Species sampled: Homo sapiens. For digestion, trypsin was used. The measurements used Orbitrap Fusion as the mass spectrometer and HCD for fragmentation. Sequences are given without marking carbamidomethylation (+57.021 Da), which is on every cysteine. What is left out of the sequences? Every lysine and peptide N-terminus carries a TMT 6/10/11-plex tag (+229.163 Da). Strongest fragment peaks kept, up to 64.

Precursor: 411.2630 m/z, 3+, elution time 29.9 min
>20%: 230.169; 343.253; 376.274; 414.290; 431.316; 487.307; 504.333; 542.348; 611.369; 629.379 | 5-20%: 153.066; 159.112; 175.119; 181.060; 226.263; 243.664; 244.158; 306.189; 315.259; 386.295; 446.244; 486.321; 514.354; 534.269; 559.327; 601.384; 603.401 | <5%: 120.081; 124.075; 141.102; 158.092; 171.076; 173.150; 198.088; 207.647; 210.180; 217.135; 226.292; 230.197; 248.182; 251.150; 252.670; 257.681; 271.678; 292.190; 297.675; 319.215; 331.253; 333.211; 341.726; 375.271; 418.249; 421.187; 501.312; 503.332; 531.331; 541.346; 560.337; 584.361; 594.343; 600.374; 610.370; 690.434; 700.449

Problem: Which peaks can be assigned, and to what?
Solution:
376.274  y1
504.333  y2
252.670  y2^2
603.401  y3
690.434  y4
343.253  b1
414.290  b2
542.348  b3
629.379  b4
486.321  y2-18
487.307  y2-17
244.158  y2-17^2
611.369  b4-18
315.259  a1
386.295  a2
514.354  a3
601.384  a4
230.169  whole tag

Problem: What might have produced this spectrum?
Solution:
  LAQSVQK - 99%

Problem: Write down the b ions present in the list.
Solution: b1, b2, b3 and b4.

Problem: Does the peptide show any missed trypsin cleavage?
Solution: None present.